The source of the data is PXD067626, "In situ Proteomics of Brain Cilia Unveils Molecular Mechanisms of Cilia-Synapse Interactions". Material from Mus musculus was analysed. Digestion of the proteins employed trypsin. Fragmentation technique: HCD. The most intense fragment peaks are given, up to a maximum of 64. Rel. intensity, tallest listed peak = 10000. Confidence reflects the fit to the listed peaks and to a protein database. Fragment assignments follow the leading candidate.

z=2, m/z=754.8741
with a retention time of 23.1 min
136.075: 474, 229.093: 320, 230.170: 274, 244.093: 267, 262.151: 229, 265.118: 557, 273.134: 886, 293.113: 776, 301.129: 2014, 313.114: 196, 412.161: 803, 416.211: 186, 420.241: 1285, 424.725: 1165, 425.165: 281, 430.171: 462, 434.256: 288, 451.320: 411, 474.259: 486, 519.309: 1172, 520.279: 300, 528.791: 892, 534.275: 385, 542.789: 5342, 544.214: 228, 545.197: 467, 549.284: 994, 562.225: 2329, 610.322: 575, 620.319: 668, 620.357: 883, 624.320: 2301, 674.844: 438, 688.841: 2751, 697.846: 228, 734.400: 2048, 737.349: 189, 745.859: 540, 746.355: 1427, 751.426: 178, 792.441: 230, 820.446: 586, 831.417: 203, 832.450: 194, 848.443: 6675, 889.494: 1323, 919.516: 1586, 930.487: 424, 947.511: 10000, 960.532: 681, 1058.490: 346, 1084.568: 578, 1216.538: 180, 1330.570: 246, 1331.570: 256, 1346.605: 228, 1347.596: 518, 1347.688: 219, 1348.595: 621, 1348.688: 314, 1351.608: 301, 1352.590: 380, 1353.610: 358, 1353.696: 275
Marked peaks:
* 136.075 = imm Y
* 229.093 = int. NN
* 244.093 = y2-H2O
* 265.118 = int. YE-CO
* 273.134 = int. HY-CO
* 293.113 = int. YE
* 301.129 = int. HY
* 412.161 = int. HYE-H2O
* 420.241 = b1
* 425.165 = y3
* 430.171 = int. HYE
* 519.309 = b2
* 534.275 = b7-NH3²⁺
* 542.789 = b7²⁺
* 544.214 = y4-H2O
* 545.197 = y4-NH3
* 562.225 = y4
* 620.357 = b3
* 624.320 = b8²⁺
* 688.841 = b9²⁺
* 734.400 = b4
* 745.859 = precursor-H2O²⁺
* 746.355 = precursor-NH3²⁺
* 820.446 = a5
* 831.417 = b5-NH3
* 848.443 = b5
* 919.516 = a6
* 930.487 = b6-NH3
* 947.511 = b6
* 1084.568 = b7
Top candidate: (+304.21)-DVTNNVHYEN, 90%
Modified residues: a TMTpro tag on the N-terminus; Elemental formula: C58[13C]7H98N16[15N]2O23; Intensity explained: 77%; Bonds covered: 9 of 9; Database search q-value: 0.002; From protein: Septin-7 (Septin7, O55131); Position in protein: 298-307; Organism: Mus musculus; Measured neutral mass: 1507.734 Da; Termini: one end was not made by the enzyme